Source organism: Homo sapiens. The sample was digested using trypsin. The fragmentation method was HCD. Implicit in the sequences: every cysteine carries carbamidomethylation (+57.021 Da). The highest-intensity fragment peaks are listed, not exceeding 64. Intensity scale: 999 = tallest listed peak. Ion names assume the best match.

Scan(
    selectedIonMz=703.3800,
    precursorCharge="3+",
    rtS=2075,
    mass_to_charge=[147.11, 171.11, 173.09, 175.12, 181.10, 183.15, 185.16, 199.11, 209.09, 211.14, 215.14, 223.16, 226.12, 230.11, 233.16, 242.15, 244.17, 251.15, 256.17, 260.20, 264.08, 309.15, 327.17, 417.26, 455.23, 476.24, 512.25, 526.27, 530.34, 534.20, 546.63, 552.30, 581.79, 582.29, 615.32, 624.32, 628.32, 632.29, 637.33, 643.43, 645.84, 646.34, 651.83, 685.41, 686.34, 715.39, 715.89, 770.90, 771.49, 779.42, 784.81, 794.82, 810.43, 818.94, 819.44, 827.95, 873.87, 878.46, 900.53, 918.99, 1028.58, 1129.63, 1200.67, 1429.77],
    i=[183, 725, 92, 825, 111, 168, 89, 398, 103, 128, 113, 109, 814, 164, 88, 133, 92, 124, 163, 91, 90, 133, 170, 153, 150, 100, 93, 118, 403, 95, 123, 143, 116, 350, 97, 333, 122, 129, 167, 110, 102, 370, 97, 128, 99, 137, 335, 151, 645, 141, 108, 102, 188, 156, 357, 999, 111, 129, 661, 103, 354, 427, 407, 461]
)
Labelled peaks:
| m/z | ion |
|---|---|
| 175.12 | y1 +R |
| 417.26 | y3 +NK |
| 530.34 | y4 +L |
| 643.43 | y5 +L |
| 771.49 | y7 +GA |
| 900.53 | y8 +E |
| 1028.58 | y9 +Q |
| 1129.63 | y10 +T |
| 1200.67 | y11 +A |
| 1429.77 | y13 +TQ |
| 715.39 | y13²⁺ |
| 779.42 | y14²⁺ +Q |
| 827.95 | y15²⁺ +P |
| 878.46 | y16²⁺ +T |
| 256.17 | b2 +[+43.0058]-VL |
| 770.90 | y14-NH3²⁺ |
| 818.94 | y15-H2O²⁺ |
| 819.44 | y15-NH3²⁺ |
| 171.11 | internal PT-CO |
| 173.09 | internal AT |
| 181.10 | internal PT-H2O |
| 183.15 | internal LP-CO |
| 199.11 | internal PT |
| 211.14 | internal LP |
| 226.12 | internal PQ |
| 230.11 | internal QT |
| 242.15 | internal GAL |
| 309.15 | internal TPQ-H2O |
| 327.17 | internal TPQ |
| 455.23 | internal PQTQ |
Proposed peptide: [+43.0058]-VLPTPQTQATQEGALLNKR - strong
Chemical formula: C90H154N28O30 | Calculated mass: 2107.1386 Da | Mass error: -9.7 ppm | Matched intensity: 67% | Precursor neutral mass: 2107.118 Da | Order not shown by the fragments: V1-L2, T7-Q8, G13-A14, N17-K18